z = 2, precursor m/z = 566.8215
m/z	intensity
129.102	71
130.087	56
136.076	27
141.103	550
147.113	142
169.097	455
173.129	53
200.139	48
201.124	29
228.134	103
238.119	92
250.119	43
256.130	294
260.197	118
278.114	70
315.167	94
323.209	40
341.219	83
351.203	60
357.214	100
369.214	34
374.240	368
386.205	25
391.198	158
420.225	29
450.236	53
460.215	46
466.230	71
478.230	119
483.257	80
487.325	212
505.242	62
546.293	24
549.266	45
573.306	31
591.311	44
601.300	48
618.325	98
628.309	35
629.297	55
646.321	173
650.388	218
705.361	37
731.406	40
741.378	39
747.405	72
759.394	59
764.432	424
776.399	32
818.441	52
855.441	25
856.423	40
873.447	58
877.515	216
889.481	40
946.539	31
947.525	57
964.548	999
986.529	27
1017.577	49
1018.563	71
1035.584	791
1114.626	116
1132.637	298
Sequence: PASLNYINLK
ID confidence: 99%
Monoisotopic mass: 1131.6288 Da; Error: -0.3 ppm; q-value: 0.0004; Observed mass: 1131.628 Da; Termini: one end was not made by the enzyme; Residues the ladder does not order: none
Marked peaks:
y1-H2O: 129.102
y1-NH3: 130.087
immonium Y: 136.076
a2: 141.103
y1: 147.113
b2: 169.097
internal SL-CO: 173.129
internal SL: 201.124
a3: 228.134
b3-H2O: 238.119
internal NY-CO: 250.119
b3: 256.130
y2: 260.197
internal NY: 278.114
internal SLN: 315.167
a4: 341.219
b4-H2O: 351.203
y3-NH3: 357.214
b4: 369.214
y3: 374.240
internal ASLN: 386.205
internal LNY: 391.198
b5-NH3: 466.230
internal SLNY: 478.230
b5: 483.257
y4: 487.325
internal NYIN: 505.242
a6: 618.325
b6-H2O: 628.309
b6-NH3: 629.297
b6: 646.321
y5: 650.388
y6-NH3: 747.405
y6: 764.432
b8-H2O: 855.441
b8-NH3: 856.423
b8: 873.447
y7: 877.515
y8-H2O: 946.539
y8-NH3: 947.525
y8: 964.548
b9: 986.529
y9-H2O: 1017.577
y9-NH3: 1018.563
y9: 1035.584
prec: 1132.637

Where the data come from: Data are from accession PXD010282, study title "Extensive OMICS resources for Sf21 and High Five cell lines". Species in the dataset: Spodoptera frugiperda and Trichoplusia ni. The enzyme used for digestion was trypsin. Charge deconvolution was applied to those fragments whose charge was readable.